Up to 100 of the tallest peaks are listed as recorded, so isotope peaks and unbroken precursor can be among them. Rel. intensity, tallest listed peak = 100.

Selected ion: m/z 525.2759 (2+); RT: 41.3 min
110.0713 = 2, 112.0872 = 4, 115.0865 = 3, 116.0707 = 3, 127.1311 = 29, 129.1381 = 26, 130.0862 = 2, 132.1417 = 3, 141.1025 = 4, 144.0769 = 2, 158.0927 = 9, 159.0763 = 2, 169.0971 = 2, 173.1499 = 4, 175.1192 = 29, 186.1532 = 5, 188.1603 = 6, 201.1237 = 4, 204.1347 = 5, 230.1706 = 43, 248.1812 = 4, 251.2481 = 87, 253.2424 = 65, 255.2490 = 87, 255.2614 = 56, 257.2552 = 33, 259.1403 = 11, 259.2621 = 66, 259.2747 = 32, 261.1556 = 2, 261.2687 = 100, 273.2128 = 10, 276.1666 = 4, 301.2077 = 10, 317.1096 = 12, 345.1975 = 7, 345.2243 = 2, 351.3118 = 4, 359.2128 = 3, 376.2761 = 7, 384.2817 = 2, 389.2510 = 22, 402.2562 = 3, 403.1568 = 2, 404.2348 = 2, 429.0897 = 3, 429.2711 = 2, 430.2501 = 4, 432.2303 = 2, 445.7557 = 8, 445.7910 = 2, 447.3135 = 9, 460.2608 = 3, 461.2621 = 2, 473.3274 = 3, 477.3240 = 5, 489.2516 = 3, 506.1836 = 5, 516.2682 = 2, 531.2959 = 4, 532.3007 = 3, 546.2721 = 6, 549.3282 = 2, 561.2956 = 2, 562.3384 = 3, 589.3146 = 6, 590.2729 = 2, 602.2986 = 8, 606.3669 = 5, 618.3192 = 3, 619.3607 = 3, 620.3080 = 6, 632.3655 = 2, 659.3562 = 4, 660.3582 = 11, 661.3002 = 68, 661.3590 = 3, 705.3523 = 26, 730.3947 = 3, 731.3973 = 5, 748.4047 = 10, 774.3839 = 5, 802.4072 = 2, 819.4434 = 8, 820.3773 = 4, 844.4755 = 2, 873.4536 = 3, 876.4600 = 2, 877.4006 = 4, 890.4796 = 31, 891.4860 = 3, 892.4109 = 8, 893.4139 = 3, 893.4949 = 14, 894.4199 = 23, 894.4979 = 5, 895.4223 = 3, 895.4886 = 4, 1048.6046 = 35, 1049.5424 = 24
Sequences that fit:
1) (tmt)-DSGGDITR (0.99)
PTMs: a TMT 6/10/11-plex tag on the N-terminus
Molecular formula: C39[13C]4H73N12[15N]O17
Matched intensity: 26%
Cleavages seen: 7 of 7
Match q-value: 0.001
Protein match: 4-hydroxy-2-oxoglutarate aldolase, mitochondrial (A0A3Q2CAN0)
Species: Cyprinodon variegatus
Neutral mass: 1048.537 Da
Order not fixed by the main ion series: none
Explained peaks: imm R-NH3 112.0872 | reporter ion 127.1311 | reporter ion 129.1381 | y1-NH3 158.0927 | y1 175.1192 | whole tag 230.1706 | y2-NH3 259.1403 | y2 276.1666 | b1 345.1975 | y3 389.2510 | a2 404.2348 | b2 432.2303 | b3 489.2516 | prec-H2O++ 516.2682 | b4 546.2721 | y5 561.2956 | y6 618.3192 | b5 661.3002 | y7 705.3523 | b6 774.3839 | prec 1049.5424

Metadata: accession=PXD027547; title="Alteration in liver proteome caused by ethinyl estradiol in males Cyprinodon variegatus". Source species: Cyprinodon variegatus. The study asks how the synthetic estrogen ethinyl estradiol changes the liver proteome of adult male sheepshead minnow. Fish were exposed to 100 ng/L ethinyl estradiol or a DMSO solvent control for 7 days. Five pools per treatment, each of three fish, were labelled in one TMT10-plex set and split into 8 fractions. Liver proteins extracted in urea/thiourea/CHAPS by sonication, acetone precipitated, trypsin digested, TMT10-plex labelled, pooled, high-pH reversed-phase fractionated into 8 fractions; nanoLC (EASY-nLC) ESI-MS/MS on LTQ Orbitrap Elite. Sample conditions: run type: fraction series; material: liver; sex: male; TMT mix: 5 ethinyl estradiol 100 ng/L pools and 5 solvent control (DMSO) pools; time: 7 days exposure. Enzyme: trypsin. Tandem mass spectra were obtained on LTQ Orbitrap Elite.